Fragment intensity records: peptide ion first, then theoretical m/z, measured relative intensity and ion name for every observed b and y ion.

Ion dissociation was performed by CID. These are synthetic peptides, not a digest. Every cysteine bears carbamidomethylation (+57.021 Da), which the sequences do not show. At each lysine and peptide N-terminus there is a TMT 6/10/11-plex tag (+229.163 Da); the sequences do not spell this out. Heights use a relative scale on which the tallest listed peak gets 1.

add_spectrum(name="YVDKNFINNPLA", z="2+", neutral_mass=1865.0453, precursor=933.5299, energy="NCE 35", Mz=[300.192, 393.234, 492.302, 607.329, 613.353, 669.895, 726.916, 783.938, 832.464, 889.006, 964.587, 1078.630, 1225.698, 1259.731, 1338.782, 1374.758, 1452.825, 1473.826, 1566.868], relInt=[0.01, 0.02, 0.02, 0.18, 0.07, 0.11, 0.14, 1.00, 0.15, 0.45, 0.02, 0.02, 0.04, 0.11, 0.07, 0.02, 0.04, 0.01, 0.06], ann=["y3+", "b1+", "b2+", "b3+", "b6++", "b7++", "b8++", "b9++", "b10++", "b11++", "b4+", "b5+", "b6+", "y9+", "b7+", "y10+", "b8+", "y11+", "b9+"])

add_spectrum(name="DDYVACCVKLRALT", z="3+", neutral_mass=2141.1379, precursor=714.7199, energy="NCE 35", Mz=[230.648, 345.197, 460.288, 465.819, 515.353, 573.372, 595.368, 623.287, 675.383, 722.356, 760.436, 785.394, 793.393, 841.968, 899.481, 919.987, 930.630, 953.424, 955.505, 1012.047, 1029.698, 1113.454, 1189.729, 1212.523, 1349.760, 1420.797], relInt=[0.12, 0.24, 1.00, 0.04, 0.05, 0.10, 0.10, 0.51, 0.95, 0.37, 0.09, 0.64, 0.33, 0.90, 0.50, 0.10, 0.13, 0.13, 0.06, 0.01, 0.06, 0.05, 0.05, 0.04, 0.04, 0.05], ann=["y4++", "b1+", "y4+", "y6++", "y7++", "y5+", "y8++", "b3+", "y9++", "b4+", "y11++", "b9++", "b5+", "y12++", "y13++", "b11++", "y6+", "b6+", "b12++", "b13++", "y7+", "b7+", "y8+", "b8+", "y9+", "y10+"])

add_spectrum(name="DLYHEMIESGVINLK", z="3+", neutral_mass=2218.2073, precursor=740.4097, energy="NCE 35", Mz=[345.197, 358.747, 376.276, 379.705, 444.227, 458.281, 480.308, 489.360, 509.747, 544.829, 566.289, 601.371, 603.403, 621.345, 630.810, 666.892, 674.326, 702.837, 716.487, 752.371, 758.403, 799.942, 808.913, 815.555, 865.935, 872.577, 881.474, 887.446, 922.477, 938.016, 959.609, 1018.487, 1088.651, 1131.571, 1201.735, 1260.613, 1332.776], relInt=[0.08, 0.02, 0.35, 0.03, 0.24, 0.03, 0.01, 0.24, 0.25, 0.01, 0.37, 0.03, 0.62, 0.11, 0.39, 0.02, 0.39, 0.43, 0.67, 1.00, 0.07, 0.04, 0.76, 0.14, 0.50, 0.21, 0.03, 0.06, 0.76, 0.04, 0.19, 0.05, 0.11, 0.05, 0.02, 0.02, 0.01], ann=["b1+", "y4++", "y1+", "b4++", "b5++", "b2+", "y7++", "y2+", "b6++", "y8++", "b7++", "y9++", "y3+", "b3+", "b8++", "y10++", "b9++", "b10++", "y4+", "b11++", "b4+", "y12++", "b12++", "y5+", "b13++", "y6+", "y13++", "b5+", "b14++", "y14++", "y7+", "b6+", "y8+", "b7+", "y9+", "b8+", "y10+"])

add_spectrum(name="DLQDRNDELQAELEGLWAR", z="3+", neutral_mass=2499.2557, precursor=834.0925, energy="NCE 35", Mz=[273.163, 345.197, 429.238, 432.235, 458.281, 486.259, 487.259, 543.773, 545.319, 586.340, 602.341, 608.294, 664.836, 701.367, 728.865, 731.383, 764.384, 765.383, 822.405, 828.905, 844.468, 857.468, 885.447, 900.455, 949.968, 957.969, 973.510, 978.479, 1021.998, 1035.021, 1044.547, 1078.540, 1086.538, 1128.061, 1163.579, 1172.606, 1215.580, 1285.690, 1328.664, 1414.733, 1456.723, 1529.759, 1643.802], relInt=[0.02, 0.18, 0.09, 0.06, 0.06, 0.09, 0.02, 1.00, 0.03, 0.15, 0.56, 0.01, 0.17, 0.54, 0.41, 0.18, 0.38, 0.05, 0.02, 0.01, 0.28, 0.03, 0.25, 0.35, 0.26, 0.05, 0.21, 0.18, 0.05, 0.30, 0.32, 0.43, 0.05, 0.11, 0.11, 0.56, 0.03, 0.16, 0.03, 0.32, 0.02, 0.03, 0.03], ann=["y4++", "b1+", "b5++", "y3+", "b2+", "b6++", "y8++", "b7++", "y4+", "b3+", "y5+", "b8++", "b9++", "b4+", "b10++", "y6+", "b11++", "y13++", "y14++", "b12++", "y7+", "b5+", "b13++", "y15++", "b14++", "y16++", "y8+", "b15++", "y17++", "b16++", "y9+", "y18++", "b7+", "b17++", "b18++", "y10+", "b8+", "y11+", "b9+", "y12+", "b10+", "y13+", "y14+"])

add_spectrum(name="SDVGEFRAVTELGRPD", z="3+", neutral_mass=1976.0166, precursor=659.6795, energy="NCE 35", Mz=[231.098, 317.202, 387.199, 432.229, 444.220, 510.769, 531.298, 546.288, 557.304, 588.319, 595.822, 630.838, 646.346, 686.347, 710.867, 717.362, 723.870, 767.409, 773.405, 787.394, 795.920, 830.918, 864.430, 873.970, 886.463, 957.500], relInt=[0.04, 0.02, 0.02, 0.21, 0.03, 0.07, 0.04, 0.02, 0.14, 0.08, 0.04, 1.00, 0.07, 0.04, 0.14, 0.42, 0.03, 0.04, 0.49, 0.11, 0.07, 0.04, 0.04, 0.05, 0.04, 0.08], ann=["y2+", "b1+", "y3+", "b2+", "y4+", "b7++", "b3+", "b8++", "y5+", "b4+", "b9++", "y11++", "b10++", "y6+", "b11++", "b5+", "y13++", "b12++", "y14++", "y7+", "b13++", "y15++", "b6+", "b14++", "y8+", "y9+"])